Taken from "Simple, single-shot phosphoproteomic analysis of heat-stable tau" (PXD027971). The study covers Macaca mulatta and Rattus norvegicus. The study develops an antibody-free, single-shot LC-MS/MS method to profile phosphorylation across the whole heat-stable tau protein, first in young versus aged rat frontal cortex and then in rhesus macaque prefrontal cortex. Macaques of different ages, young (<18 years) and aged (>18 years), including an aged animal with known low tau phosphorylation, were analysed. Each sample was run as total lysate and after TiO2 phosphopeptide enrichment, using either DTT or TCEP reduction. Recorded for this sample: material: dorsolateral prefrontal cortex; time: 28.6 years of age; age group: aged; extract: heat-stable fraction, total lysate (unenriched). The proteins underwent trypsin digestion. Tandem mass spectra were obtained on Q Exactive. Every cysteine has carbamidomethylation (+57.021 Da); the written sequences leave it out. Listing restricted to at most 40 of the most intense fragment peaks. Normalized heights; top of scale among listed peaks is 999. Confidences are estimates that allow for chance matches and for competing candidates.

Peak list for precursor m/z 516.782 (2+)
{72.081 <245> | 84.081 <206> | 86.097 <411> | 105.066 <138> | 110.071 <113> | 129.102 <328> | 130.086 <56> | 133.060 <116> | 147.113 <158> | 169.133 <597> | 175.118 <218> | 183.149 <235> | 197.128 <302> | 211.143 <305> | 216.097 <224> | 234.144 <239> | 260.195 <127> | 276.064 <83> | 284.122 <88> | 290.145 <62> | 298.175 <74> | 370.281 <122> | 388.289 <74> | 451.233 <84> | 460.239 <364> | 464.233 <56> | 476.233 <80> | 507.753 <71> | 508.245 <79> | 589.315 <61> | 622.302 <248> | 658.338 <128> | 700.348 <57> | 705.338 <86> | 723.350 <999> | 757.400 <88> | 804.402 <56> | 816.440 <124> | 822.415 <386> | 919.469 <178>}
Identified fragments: 723.350 -> y7; 169.133 -> PV-CO internal; 86.097 -> immonium L/I; 822.415 -> y8; 460.239 -> y9²⁺; 129.102 -> y1-H2O; 211.143 -> b2; 197.128 -> PV internal; 622.302 -> y6; 72.081 -> immonium V; 234.144 -> y2; 183.149 -> a2; 84.081 -> immonium K-NH3; 919.469 -> y9; 147.113 -> y1; 705.338 -> y7-H2O; 451.233 -> y9-H2O²⁺; 298.175 -> PVT internal; 464.233 -> y4; 804.402 -> y8-H2O; 130.086 -> y1-NH3
Sequence: LPVTGTTESK
Confidence in the match: very strong, 99%
Could also be: none
Calculated mass: 1031.5499 Da
Backbone bonds with an ion: 7 of 9